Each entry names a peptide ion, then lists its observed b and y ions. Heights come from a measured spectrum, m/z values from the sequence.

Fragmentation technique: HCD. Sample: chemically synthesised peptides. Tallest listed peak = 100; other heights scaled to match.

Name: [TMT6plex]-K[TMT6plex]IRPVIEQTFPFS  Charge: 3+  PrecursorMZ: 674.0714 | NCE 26
253.118|4.00 y2
350.171|47.00 y3
497.239|3.00 y4
583.413|1.00 b6 2+
647.934|2.00 b7 2+
711.964|6.00 b8 2+
762.487|38.99 b9 2+
836.022|100.00 b10 2+

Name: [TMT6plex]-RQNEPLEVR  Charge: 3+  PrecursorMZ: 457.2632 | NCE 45
175.119|100.00 y1
193.639|8.00 b1 2+
257.669|4.00 b2 2+
274.187|62.01 y2
307.187|1.00 y5 2+
314.690|13.00 b3 2+
379.211|28.00 b4 2+
386.271|16.00 b1
403.230|13.00 y3
427.738|40.99 b5 2+
484.280|7.00 b6 2+
514.330|3.00 b2
516.314|17.00 y4
548.801|3.00 b7 2+
598.335|2.00 b8 2+
613.367|29.00 y5
628.373|5.00 b3
742.409|4.00 y6
757.415|5.00 b4
856.452|3.00 y7
984.511|2.00 y8

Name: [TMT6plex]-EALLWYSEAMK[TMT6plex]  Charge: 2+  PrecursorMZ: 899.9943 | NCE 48
359.213|79.00 b1
376.276|23.00 y1
430.250|100.00 b2
507.316|10.00 y2
543.334|68.02 b3
578.353|8.00 y3
656.418|30.00 b4
707.396|1.00 y4
794.428|4.00 y5
842.497|3.00 b5
957.491|2.00 y6
1005.561|2.00 b6
1143.571|1.00 y7

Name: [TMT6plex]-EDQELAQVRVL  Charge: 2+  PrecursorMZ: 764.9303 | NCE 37
132.102|1.00 y1
231.170|13.00 y2
359.213|37.01 b1
387.271|12.00 y3
464.285|1.00 y8 2+
474.240|100.00 b2
486.340|9.00 y4
602.298|20.00 b3
614.398|9.00 y5
649.849|56.98 b9 2+
685.436|17.00 y6
699.383|7.00 b10 2+
731.341|66.02 b4
798.520|25.00 y7
844.425|36.01 b5
915.462|30.00 b6
927.562|8.00 y8
1043.521|21.00 b7
1055.621|35.01 y9
1142.589|6.00 b8
1170.648|12.00 y10

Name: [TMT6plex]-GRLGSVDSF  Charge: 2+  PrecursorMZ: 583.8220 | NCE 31
166.086|6.00 y1
253.118|6.00 y2
350.719|1.00 b5 2+
368.145|1.00 y3
400.253|2.00 b6 2+
457.766|100.00 b7 2+
501.283|11.00 b8 2+
799.499|2.00 b6
914.526|5.00 b7
1001.558|1.00 b8